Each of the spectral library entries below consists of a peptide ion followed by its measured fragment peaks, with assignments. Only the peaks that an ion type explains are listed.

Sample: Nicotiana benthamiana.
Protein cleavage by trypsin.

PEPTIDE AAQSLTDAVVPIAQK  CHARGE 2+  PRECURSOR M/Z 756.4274
556.34|100 <y5>
572.30|7 <b6>
687.32|19 <b7>
754.48|28 <y7>
825.52|17 <y8>
857.44|20 <b9>
1041.59|47 <y10>
1241.71|41 <y12>
Estimated confidence: secure

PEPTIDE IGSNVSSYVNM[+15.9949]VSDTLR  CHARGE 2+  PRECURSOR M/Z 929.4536
354.18|2 <b4-H2O>
372.19|3 <b4>
453.24|2 <b5-H2O>
471.26|11 <b5>
504.27|2 <y4>
540.28|6 <b6-H2O>
591.31|15 <y5>
628.30|1 <b7-NH3>
645.32|2 <b7>
837.40|1 <y7>
887.46|3 <y8-CH4SO>
907.45|3 <b9>
920.46|2 <precursor-H2O 2+>
951.46|19 <y8>
1050.53|4 <y9>
1267.60|2 <b12>
1300.62|2 <y11>
1387.66|8 <y12>
1857.91|100 <precursor>
Estimated confidence: secure